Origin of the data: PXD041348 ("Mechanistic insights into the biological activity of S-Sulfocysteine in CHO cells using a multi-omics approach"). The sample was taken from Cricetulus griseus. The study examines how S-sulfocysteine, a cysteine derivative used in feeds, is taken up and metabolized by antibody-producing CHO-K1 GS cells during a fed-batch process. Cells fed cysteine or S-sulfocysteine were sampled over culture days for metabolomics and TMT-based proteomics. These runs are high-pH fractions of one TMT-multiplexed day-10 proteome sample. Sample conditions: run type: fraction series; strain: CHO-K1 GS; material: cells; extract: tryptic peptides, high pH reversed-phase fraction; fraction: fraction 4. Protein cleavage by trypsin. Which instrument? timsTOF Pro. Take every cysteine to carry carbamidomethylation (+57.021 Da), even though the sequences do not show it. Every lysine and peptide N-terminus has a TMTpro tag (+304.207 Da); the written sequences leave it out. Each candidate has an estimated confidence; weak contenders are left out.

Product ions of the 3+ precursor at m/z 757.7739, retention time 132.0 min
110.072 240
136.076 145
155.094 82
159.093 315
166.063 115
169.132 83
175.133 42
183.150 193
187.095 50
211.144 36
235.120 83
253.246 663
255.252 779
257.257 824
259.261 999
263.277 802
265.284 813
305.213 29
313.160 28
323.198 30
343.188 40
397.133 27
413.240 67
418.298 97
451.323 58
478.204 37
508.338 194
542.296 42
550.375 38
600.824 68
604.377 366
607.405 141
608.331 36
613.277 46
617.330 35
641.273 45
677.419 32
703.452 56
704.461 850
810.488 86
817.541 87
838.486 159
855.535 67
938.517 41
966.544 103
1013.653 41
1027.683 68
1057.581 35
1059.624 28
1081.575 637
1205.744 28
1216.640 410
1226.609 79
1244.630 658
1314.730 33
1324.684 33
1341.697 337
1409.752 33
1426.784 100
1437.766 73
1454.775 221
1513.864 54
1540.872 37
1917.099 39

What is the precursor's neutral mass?
Computed: 2270.300 Da. Method: (m/z − 1.00728) × 3.

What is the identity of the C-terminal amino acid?
K, lysine.

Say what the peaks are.
m/z 451.323: y1
m/z 508.338: y2
m/z 607.405: y3
m/z 704.461: y4
m/z 817.541: y5
m/z 1027.683: y7
m/z 418.298: b1
m/z 604.377: b2
m/z 838.486: b4
m/z 966.544: b5
m/z 1081.575: b6
m/z 1244.630: b7
m/z 1341.697: b8
m/z 1454.775: b9
m/z 1226.609: b7-H2O
m/z 1437.766: b9-NH3
m/z 810.488: a4
m/z 1216.640: a7
m/z 1426.784: a9
m/z 183.150: PL-CO internal
m/z 211.144: PL internal
m/z 235.120: PH internal
m/z 478.204: PHQD internal
m/z 110.072: imm. H
m/z 136.076: imm. Y
m/z 159.093: imm. W
m/z 305.213: cleaved tag

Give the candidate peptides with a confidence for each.
1. IWPHQDYPLIPVGK (prob. 0.99)

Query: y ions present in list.
y1, y2, y3, y4, y5 and y7.

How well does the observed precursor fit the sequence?
The mass error is -3.2 ppm, as the calculated m/z is 757.7764.

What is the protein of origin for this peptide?
Catalase (Cat, G3GYY6), residues 330 to 343.

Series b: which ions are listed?
b1, b2, b4, b5, b6, b7, b8 and b9.